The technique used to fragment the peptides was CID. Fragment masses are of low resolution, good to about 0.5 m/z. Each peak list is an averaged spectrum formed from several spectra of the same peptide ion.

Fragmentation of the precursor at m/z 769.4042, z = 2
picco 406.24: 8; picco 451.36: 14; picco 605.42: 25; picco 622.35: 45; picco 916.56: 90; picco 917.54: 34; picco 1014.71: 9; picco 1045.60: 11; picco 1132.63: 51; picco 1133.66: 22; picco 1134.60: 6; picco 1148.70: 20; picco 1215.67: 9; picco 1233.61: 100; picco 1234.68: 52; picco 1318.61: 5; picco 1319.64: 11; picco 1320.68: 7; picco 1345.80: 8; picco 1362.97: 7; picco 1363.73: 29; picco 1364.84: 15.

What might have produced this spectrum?
(+304.21)-TSEPITVDTDR, 99%

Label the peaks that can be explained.
mz,ion
406.24,b(1)
605.42,y(5)
622.35,b(3)
916.56,y(8)
917.54,y(8) isotope
1014.71,b(7)-H2O
1045.60,y(9)
1132.63,y(10)
1133.66,y(10) isotope
1345.80,b(10)-H2O
1363.73,b(10)
1364.84,b(10) isotope

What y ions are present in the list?
y5, y8, y9 and y10.

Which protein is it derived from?
Protein disulfide isomerase-like 1-4 (PDIL1-4, Q9FF55), residues 526 to 536.